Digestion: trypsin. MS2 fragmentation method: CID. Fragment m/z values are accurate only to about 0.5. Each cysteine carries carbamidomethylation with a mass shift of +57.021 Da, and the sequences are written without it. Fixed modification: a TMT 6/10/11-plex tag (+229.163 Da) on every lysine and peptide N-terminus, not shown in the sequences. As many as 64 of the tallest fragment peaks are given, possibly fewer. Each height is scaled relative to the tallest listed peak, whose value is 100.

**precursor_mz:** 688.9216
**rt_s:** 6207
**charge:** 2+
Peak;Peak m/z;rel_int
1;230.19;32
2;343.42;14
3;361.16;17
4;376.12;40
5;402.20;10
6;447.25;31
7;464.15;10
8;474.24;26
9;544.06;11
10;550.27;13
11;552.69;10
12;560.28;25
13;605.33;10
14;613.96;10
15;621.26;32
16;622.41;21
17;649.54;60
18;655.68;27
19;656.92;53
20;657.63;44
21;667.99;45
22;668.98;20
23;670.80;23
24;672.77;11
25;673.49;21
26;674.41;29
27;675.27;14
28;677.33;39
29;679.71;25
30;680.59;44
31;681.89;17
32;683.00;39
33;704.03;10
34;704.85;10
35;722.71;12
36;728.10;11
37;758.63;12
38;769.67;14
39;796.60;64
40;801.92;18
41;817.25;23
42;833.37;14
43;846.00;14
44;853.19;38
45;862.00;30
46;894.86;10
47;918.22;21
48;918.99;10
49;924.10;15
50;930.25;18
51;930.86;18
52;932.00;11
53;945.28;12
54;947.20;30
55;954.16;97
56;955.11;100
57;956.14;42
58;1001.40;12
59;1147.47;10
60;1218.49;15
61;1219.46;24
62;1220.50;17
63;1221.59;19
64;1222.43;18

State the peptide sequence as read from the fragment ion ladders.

In neutral form, the 2+ precursor at m/z 688.9216 has a mass of 1375.829 Da.

y ions, from the C-terminus, starting at water plus a proton (19.018):
y1 376.12: +357.10 = K(+229.16)
y2 447.25: +71.13 = A
y3 560.28: +113.03 = L/I
y4 673.49: +113.21 = L/I
y5 833.37: +159.88 = C(+57.02)
y6 947.20: +113.83 = N
Remainder from the last y ion to MH+: 429.64 = a gap that may be A + E, or L/I + S, or T + V, after taking off the terminal +229.16 (this step gives no order)

b series read N-terminus first; origin at a proton (1.007):
b? 544.06: +543.05 = a gap that may be Q + W, after taking off the terminal +229.16 (this step gives no order)
b? 704.03: +159.97 = C(+57.02)
b? 817.25: +113.22 = L/I
b? 930.25: +113.00 = L/I
b? 1001.40: +71.15 = A
Interval from the last b ion to the full peptide (MH+ less H2O): 357.43 = K(+229.16)

Together the steps give [429.64 Da]NCLLAK, with each open stretch written as its mass. L is written for L/I.

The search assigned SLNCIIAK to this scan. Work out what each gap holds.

429.64 = [TMT6plex]-SL (calculated 429.279)
Total: 1375.826 Da calculated, 1375.829 Da from the precursor.

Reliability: secure, 98%
Matched peaks:
376.12,y1
402.20,a2
447.25,y2
474.24,y6(2+)
544.06,b3
560.28,y3
673.49,y4
679.71,precursor-H2O(2+)
680.59,precursor-NH3(2+)
704.03,b4
817.25,b5
833.37,y5
930.25,b6
947.20,y6
1001.40,b7